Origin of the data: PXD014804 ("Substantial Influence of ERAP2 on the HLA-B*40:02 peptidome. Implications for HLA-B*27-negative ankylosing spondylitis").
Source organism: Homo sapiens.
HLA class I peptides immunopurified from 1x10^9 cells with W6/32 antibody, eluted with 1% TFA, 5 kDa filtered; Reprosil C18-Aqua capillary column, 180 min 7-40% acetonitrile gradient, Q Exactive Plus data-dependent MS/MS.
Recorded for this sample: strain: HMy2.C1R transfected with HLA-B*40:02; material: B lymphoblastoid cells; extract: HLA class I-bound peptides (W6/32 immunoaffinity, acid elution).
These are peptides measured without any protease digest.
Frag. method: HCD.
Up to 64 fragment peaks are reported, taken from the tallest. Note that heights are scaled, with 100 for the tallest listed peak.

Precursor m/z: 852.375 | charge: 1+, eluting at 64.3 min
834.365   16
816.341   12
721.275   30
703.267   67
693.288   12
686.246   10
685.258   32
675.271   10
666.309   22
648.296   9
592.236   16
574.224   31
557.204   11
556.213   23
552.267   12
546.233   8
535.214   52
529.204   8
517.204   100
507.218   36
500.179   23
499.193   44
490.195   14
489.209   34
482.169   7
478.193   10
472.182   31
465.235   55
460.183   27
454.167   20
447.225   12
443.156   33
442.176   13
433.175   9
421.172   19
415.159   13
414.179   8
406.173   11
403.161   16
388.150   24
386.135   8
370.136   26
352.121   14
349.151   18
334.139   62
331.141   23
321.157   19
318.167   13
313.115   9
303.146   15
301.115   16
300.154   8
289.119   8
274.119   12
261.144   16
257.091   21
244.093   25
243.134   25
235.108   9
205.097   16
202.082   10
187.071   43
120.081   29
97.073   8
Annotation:
mz,ion
517.20,b6-H2O
703.27,b8-H2O
334.14,internal FGE
465.24,y4
535.21,b6
187.07,b2
507.22,a6
574.22,b7-H2O
721.28,b8
120.08,imm F
370.14,b5-H2O
243.13,y2-H2O
244.09,b3
388.15,b5
666.31,y7
421.17,internal SFGE
349.15,internal GGSF
261.14,y2
301.12,b4
834.37,p-H2O
205.10,internal FG
592.24,b7
318.17,y3
552.27,y5
693.29,a8
447.23,y4-H2O
202.08,internal GGS
235.11,internal SF
648.30,y7-H2O
300.15,y3-H2O
Best candidate: GEGGSFGEL (very high, 99%)
Mods: none
Elemental formula: C36H53N9O15
Calculated mass: 851.3661 Da
Share of listed intensity explained: 59%
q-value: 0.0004
Source protein: cAMP-dependent protein kinase type I-alpha regulatory subunit (PRKAR1A, P10644)
Position in protein: 195-203
Protein's organism: Homo sapiens
Order not shown by the fragments: G1-E2